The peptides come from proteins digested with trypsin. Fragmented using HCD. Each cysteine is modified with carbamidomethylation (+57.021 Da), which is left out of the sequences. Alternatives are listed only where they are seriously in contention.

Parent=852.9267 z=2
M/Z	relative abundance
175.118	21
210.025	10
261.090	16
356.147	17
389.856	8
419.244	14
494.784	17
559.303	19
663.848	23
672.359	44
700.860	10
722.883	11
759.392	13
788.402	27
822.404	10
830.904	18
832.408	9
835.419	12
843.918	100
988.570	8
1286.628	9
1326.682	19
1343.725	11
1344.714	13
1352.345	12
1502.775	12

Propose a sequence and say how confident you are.
#1 EMTPEEIVNSRPFR [confident, 99%]

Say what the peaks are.
175.118 -> y1, 261.090 -> b2, 356.147 -> internal PEE, 419.244 -> y3, 494.784 -> y8++, 559.303 -> y9++, 663.848 -> y11-NH3++, 672.359 -> y11++, 722.883 -> y12++, 759.392 -> y6-NH3, 788.402 -> y13++, 843.918 -> p-H2O++, 988.570 -> y8, 1286.628 -> b11, 1326.682 -> y11-NH3, 1343.725 -> y11